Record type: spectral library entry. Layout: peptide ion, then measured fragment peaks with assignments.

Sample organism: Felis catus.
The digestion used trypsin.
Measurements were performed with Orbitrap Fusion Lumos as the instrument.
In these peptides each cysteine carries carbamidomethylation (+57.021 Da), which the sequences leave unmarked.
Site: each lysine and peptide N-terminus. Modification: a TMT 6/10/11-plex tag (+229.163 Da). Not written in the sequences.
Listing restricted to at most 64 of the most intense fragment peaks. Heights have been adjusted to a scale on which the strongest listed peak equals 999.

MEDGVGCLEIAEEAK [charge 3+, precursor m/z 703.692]
102.054: 101 [Imm-E], 104.052: 84 [Imm-M], 110.071: 144, 120.080: 99, 133.042: 151 [Imm-C(cam)], 157.133: 79, 173.092: 90 [internal-AE-CO], 175.118: 155, 201.086: 140 [internal-AE], 215.138: 95 [internal-LE-CO],
218.059: 91 [internal-GC], 230.170: 473 [whole tag], 243.133: 319 [internal-LE], 367.191: 79, 376.275: 943 [y1], 381.188: 175, 403.164: 92 [internal-CLE], 418.212: 81, 444.210: 195, 447.312: 999 [y2],
458.308: 82, 473.329: 83, 477.323: 77, 489.715: 128, 490.255: 85 [b2], 500.752: 167, 538.262: 116, 558.345: 104 [y3-H2O], 576.355: 666 [y3], 605.280: 275 [b3],
643.385: 103, 655.314: 79, 662.301: 599 [b4], 687.386: 135 [y4-H2O], 705.398: 830 [y4], 733.374: 234 [a5], 757.430: 301, 761.370: 743 [b5], 776.435: 925 [y5], 793.383: 146,
794.388: 151, 818.392: 503 [b6], 886.472: 254, 887.412: 491, 887.491: 97, 889.518: 197 [y6], 906.465: 83, 907.469: 114, 950.423: 134 [a7], 960.499: 94,
977.508: 152, 978.056: 144, 978.420: 776 [b7], 978.512: 221, 1017.515: 158, 1018.523: 248, 1063.508: 79 [a8], 1091.503: 286 [b8], 1113.600: 91, 1131.600: 86,
1192.559: 85 [a9], 1212.568: 112, 1220.547: 771 [b9], 1309.620: 100
Confidence in the match: 0.99

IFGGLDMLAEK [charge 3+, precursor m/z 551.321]
102.055: 35 [Imm-E], 104.053: 121 [Imm-M], 110.071: 35, 120.080: 116 [Imm-F], 136.076: 25, 159.091: 36, 175.119: 31, 178.238: 62, 201.087: 27 [internal-AE], 217.136: 31,
226.118: 28, 230.170: 268 [whole tag], 248.180: 43, 329.238: 38, 343.254: 130 [b1], 375.275: 23, 376.275: 476 [y1], 379.198: 25, 386.260: 44, 397.206: 24,
442.322: 175, 471.349: 33, 474.293: 35, 475.342: 25, 487.307: 46 [y2-H2O], 489.360: 237, 490.322: 36 [b2], 505.318: 379 [y2], 526.328: 27, 541.391: 28,
542.393: 43, 547.343: 51 [b3], 568.352: 24, 569.422: 42, 571.365: 26, 575.353: 39, 576.355: 500 [y3], 604.366: 190 [b4], 608.396: 100, 626.407: 251,
634.323: 49, 635.359: 23, 689.441: 108 [y4], 690.397: 49, 691.315: 30, 691.375: 27, 692.381: 38, 699.460: 33, 711.494: 73, 717.449: 80 [b5],
739.491: 233, 755.483: 32, 756.491: 44, 761.437: 65, 796.475: 37, 813.504: 35, 815.487: 27, 831.471: 40, 832.476: 999 [b6], 838.560: 45,
935.520: 34 [a7], 963.516: 298 [b7], 972.447: 37, 988.472: 24
Confidence in the match: 0.99

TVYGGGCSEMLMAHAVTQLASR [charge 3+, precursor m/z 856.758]
102.055: 97 [Imm-E], 104.052: 168 [Imm-M], 110.071: 506 [Imm-H], 120.080: 68, 133.042: 62 [Imm-C(cam)], 136.075: 82 [Imm-Y], 158.092: 51 [y1-NH3], 175.118: 139 [y1], 181.108: 97 [internal-AH-CO], 199.071: 118 [internal-SE-H2O],
209.103: 176 [internal-AH], 217.081: 88 [internal-SE], 230.169: 266 [whole tag], 280.140: 74 [internal-AHA], 331.217: 172 [b1], 333.187: 72 [y3], 340.143: 60 [internal-MAH], 354.199: 110, 376.274: 55, 382.710: 191,
391.223: 109, 412.274: 51 [b2-H2O], 417.221: 70, 430.286: 232 [b2], 446.270: 61 [y4], 451.731: 190, 460.737: 149, 462.725: 101, 491.774: 213 [y9 2+], 516.251: 79,
561.757: 282, 570.762: 129, 574.331: 82 [y5], 593.348: 238 [b3], 636.282: 86, 650.368: 178 [b4], 675.376: 398 [y6], 707.391: 153 [b5], 764.412: 308 [b6], 774.444: 562 [y7],
833.432: 99, 845.481: 999 [y8], 848.897: 53, 862.393: 75 [b14 2+], 896.448: 91 [a7], 898.410: 123, 924.442: 390 [b7], 982.540: 751 [y9], 993.465: 120 [b8-H2O], 1011.475: 161 [b8],
1053.577: 560 [y10], 1112.521: 131 [a9], 1122.503: 51 [b9-H2O], 1140.515: 756 [b9], 1184.615: 439 [y11], 1243.570: 51, 1271.555: 458 [b10], 1297.701: 172 [y12], 1384.638: 240 [b11], 1428.748: 78 [y13],
1515.679: 117 [b12], 1516.685: 125 [b12 isotope], 1586.712: 110 [b13], 1587.714: 127 [b13 isotope]
Confidence in the match: 0.99

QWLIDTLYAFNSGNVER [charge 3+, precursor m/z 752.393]
120.080: 703 [Imm-F], 136.075: 739 [Imm-Y], 159.091: 198 [Imm-W], 159.112: 232, 171.112: 193, 175.118: 333 [y1], 178.241: 172, 230.170: 999 [whole tag], 245.076: 392, 248.180: 281,
257.112: 210, 328.150: 272, 332.072: 193, 358.160: 514, 376.275: 884, 403.146: 226, 416.192: 208, 429.212: 173, 431.141: 316, 433.297: 406,
457.798: 163, 489.358: 179, 490.319: 604, 544.227: 183, 545.274: 173, 558.343: 161, 603.403: 338, 604.404: 397, 624.391: 234, 629.372: 281,
647.428: 265, 657.391: 556 [b3], 661.324: 215 [y6], 705.413: 337, 716.485: 224, 717.487: 336, 743.451: 299, 757.423: 171, 757.927: 198, 770.473: 243 [b4],
771.445: 369, 775.367: 250 [y7], 776.440: 397, 818.496: 630, 845.529: 330, 847.527: 362, 863.991: 308, 885.503: 305 [b5], 891.467: 506, 899.510: 484,
914.587: 192, 917.562: 372, 922.436: 349 [y8], 962.507: 730, 968.538: 359 [b6-H2O], 986.550: 259 [b6], 993.474: 317 [y9], 1031.618: 171, 1032.611: 356, 1033.611: 858,
1075.588: 288, 1112.676: 176, 1156.533: 308 [y10], 1207.661: 182
Confidence in the match: 0.99

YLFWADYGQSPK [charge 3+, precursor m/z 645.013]
101.070: 76 [Imm-Q], 110.071: 122, 120.080: 167 [Imm-F], 136.075: 661 [Imm-Y], 159.091: 233 [Imm-W], 169.133: 54, 175.118: 104, 178.240: 106, 186.087: 55 [internal-GQ], 187.086: 63,
187.107: 59, 198.087: 60 [internal-QS-H2O], 199.071: 57, 216.097: 87 [internal-QS], 221.091: 62 [internal-YG], 230.169: 442 [whole tag], 237.167: 211 [y2 2+], 248.180: 54, 251.101: 82, 274.155: 56,
290.099: 61, 312.448: 51, 329.238: 57, 330.272: 65, 371.959: 49, 376.275: 679 [y1], 376.299: 68, 393.232: 158 [b1], 463.307: 254, 473.327: 999 [y2],
506.317: 342 [b2], 556.802: 69, 558.768: 63, 560.359: 359 [y3], 576.390: 160, 617.346: 59, 623.291: 94, 625.392: 65 [a3], 653.385: 610 [b3], 689.472: 47,
690.477: 68, 716.864: 51, 728.413: 72 [y5-NH3], 745.435: 190 [y5], 755.452: 52, 776.455: 59, 781.441: 87, 800.504: 55, 801.429: 147, 802.434: 163,
811.468: 72 [a4], 828.451: 52, 836.423: 53, 839.463: 198 [b4], 889.534: 61, 910.501: 131 [b5], 914.519: 67, 915.519: 119, 1025.526: 719 [b6], 1131.607: 60,
1188.591: 64 [b7], 1190.682: 62, 1245.616: 133 [b8], 1314.692: 57
Confidence in the match: 0.99

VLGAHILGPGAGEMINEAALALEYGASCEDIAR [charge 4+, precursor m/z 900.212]
102.054: 55 [Imm-E], 104.052: 59 [Imm-M], 110.071: 65 [Imm-H], 136.075: 63 [Imm-Y], 157.133: 51 [internal-AL-CO], 175.118: 137 [y1], 178.238: 51, 185.128: 70 [internal-AL], 226.081: 71 [internal-NE-H2O], 228.134: 43 [internal-IN],
244.092: 205 [internal-NE], 246.155: 112 [y2], 315.129: 75 [internal-NEA], 354.223: 272 [b5 2+], 359.239: 176 [y3], 410.765: 149 [b6 2+], 467.307: 95 [b7 2+], 474.266: 63 [y4], 495.818: 148 [b8 2+], 511.618: 49,
549.315: 69, 549.649: 81, 570.380: 118 [b4], 572.855: 64 [b10 2+], 603.309: 50 [y5], 608.373: 170 [b11 2+], 630.342: 429, 636.884: 133 [b12 2+], 654.021: 70, 677.700: 52,
701.405: 915 [b13 2+], 707.439: 192 [b5], 722.381: 104, 752.928: 106, 757.920: 71 [b14-H2O 2+], 763.339: 128 [y6], 766.926: 999 [b14 2+], 771.915: 60, 809.472: 73, 820.524: 173 [b6],
823.467: 553 [b15 2+], 850.371: 323 [y7], 880.488: 240 [b16 2+], 921.408: 234 [y8], 933.607: 233 [b7], 937.498: 69, 945.010: 361 [b17 2+], 972.018: 49 [b18-NH3 2+], 978.429: 640 [y9], 980.529: 243 [b18 2+],
990.627: 119 [b8], 1007.538: 45 [b19-NH3 2+], 1016.047: 265 [b19 2+], 1016.548: 476 [b19 2+ isotope], 1050.578: 60, 1073.093: 50, 1108.609: 50, 1141.493: 458 [y10], 1157.624: 101, 1178.640: 77,
1256.697: 77, 1270.534: 280 [y11], 1383.618: 187 [y12], 1454.654: 100 [y13]
Confidence in the match: 0.99